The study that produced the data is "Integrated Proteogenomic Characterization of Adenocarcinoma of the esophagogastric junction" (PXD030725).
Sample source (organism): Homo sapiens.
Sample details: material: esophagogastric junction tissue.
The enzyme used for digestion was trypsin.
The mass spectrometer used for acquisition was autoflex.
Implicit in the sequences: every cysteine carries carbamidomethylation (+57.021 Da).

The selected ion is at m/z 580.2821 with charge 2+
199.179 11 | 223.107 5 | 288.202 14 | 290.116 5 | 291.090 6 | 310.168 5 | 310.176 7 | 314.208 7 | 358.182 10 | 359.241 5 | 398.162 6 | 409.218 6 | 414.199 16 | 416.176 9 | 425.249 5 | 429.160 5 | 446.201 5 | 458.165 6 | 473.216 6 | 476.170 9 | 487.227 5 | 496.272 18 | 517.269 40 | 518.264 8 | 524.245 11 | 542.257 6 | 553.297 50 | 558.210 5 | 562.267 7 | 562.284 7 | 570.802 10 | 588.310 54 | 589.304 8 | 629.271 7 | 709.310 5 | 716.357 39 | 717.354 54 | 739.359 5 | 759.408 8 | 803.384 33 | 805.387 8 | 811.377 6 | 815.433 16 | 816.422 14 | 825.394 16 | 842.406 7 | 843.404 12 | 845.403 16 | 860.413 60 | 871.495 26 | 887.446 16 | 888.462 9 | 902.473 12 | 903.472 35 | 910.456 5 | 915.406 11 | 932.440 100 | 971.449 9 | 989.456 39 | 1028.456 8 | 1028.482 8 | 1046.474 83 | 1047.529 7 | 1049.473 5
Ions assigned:
1046.474 → y10
860.413 → y8
553.297 → y5
989.456 → y9
716.357 → y6
803.384 → y7
496.272 → y4
971.449 → y9-H2O
1028.456 → y10-H2O
842.406 → y8-H2O
310.176 → y2
Possible peptides:
  LGEGSYGSVYK - 0.99
Explained intensity: 33%; Organism: Homo sapiens; Order not fixed by the main ion series: S8-V9, Y10-K11